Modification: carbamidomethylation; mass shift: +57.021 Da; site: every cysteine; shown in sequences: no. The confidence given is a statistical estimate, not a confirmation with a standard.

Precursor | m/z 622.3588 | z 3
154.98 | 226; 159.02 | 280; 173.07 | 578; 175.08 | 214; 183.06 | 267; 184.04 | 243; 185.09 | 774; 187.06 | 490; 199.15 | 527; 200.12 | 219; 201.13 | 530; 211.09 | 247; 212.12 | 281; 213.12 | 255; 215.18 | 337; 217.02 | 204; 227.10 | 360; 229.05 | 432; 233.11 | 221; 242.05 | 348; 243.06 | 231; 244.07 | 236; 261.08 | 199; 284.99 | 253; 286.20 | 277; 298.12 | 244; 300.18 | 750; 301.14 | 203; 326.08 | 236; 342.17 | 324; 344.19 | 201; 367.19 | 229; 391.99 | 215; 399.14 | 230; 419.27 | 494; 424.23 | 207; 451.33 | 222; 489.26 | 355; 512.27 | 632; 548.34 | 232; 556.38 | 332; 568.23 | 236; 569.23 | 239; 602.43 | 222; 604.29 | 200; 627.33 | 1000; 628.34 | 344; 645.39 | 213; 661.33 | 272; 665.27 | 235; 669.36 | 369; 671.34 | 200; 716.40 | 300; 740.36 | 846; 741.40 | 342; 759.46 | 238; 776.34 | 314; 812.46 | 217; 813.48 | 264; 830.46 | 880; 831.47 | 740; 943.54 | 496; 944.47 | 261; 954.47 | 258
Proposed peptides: {"TALQAALLETLLDLVDR(+10)": "99%"}
Modified residues: a heavy SILAC label on R17 | Formula: C76[13C]6H143N17[15N]4O27 | Error: +0.0 ppm | Matched intensity: 33% | Taxon: Homo sapiens
What each peak is: {"627.33": "y5", "740.36": "y6", "185.09": "y1", "300.18": "y2", "512.27": "y4", "173.07": "b2", "669.36": "b7", "628.34": "y5 M+1", "741.40": "y6 M+1", "556.38": "b6", "286.20": "b3", "954.47": "y8", "399.14": "y3", "154.98": "b2-H2O", "391.99": "b8(2+)"}

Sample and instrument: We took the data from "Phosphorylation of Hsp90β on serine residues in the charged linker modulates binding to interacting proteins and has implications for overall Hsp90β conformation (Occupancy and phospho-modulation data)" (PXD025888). The sample was taken from Homo sapiens. Analysis was carried out on Orbitrap Fusion. Fragment masses are of low resolution, good to about 0.5 m/z.